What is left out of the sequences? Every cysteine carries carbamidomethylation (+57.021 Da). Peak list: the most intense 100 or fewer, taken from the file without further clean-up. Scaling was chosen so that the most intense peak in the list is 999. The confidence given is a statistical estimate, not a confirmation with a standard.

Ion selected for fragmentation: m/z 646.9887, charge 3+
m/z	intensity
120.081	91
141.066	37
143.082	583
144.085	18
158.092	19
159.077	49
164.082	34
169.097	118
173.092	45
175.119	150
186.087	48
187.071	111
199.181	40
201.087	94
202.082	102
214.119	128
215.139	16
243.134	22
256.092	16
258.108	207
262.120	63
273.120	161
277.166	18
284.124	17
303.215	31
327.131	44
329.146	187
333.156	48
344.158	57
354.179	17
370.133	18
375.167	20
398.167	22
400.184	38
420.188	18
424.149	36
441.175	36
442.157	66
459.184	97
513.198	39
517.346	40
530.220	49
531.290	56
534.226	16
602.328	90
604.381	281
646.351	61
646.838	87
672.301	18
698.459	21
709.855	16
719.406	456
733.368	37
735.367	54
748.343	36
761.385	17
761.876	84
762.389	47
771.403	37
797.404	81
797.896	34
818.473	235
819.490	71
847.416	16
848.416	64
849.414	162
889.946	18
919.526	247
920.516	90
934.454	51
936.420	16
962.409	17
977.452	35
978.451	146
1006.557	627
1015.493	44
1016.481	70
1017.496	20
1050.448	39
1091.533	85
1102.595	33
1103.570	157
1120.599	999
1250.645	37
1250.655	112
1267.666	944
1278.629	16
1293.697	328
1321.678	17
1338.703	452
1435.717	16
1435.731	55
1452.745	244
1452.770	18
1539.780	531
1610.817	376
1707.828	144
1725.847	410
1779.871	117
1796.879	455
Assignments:
mz,ion
1120.599,y10
1267.666,y11
1006.557,y9
143.082,b2
1539.780,y14
719.406,y6
1796.879,y17
1338.703,y12
1725.847,y16
1610.817,y15
604.381,y5
919.526,y8
1452.745,y13
818.473,y7
258.108,AAD internal
329.146,b4
273.120,ASN internal
1103.570,y10-17
175.119,y1
1707.828,y16-18
214.119,b3
187.071,AD internal
202.082,SN internal
120.081,immonium F
761.876,y14-17(2+)
797.404,y15-17(2+)
262.120,FN internal
344.158,ASNA internal
934.454,y18(2+)
159.077,AS internal
186.087,NA internal
333.156,NAF internal
517.346,y4
400.184,b5
141.066,AS-18 internal
1250.645,y11-17
1102.595,y10-18
303.215,y2
158.092,y1-17
420.188,SNAF internal
144.085,b2+i
672.301,b8
889.946,y17-18(2+)
1321.678,y12-17
761.385,y14-18(2+)
215.139,TL internal
1435.717,y13-17
Match: AAADASNAFNSTVDSTLKR
ID confidence: 99%
PTMs: none
Elemental formula: C80H131N25O31
Share of listed intensity explained: 76%
Backbone bonds with an ion: 17 of 18
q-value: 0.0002
Protein: Perilipin-4-like isoform X1 (LOC113502218, A0A7E5WFK9)
Protein positions: 1035-1053
Neutral mass: 1937.944 Da

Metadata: The study's record names Spodoptera frugiperda and Trichoplusia ni. Sample details: strain: High Five; material: cells; extract: tryptic peptides, high pH reversed-phase prefractionated; method: MaxQuant Andromeda peak list, HCD FTMS. Enzyme used for proteolysis: trypsin. Peaks come from MaxQuant's processed lists, in which most multiply charged fragments are given as 1+.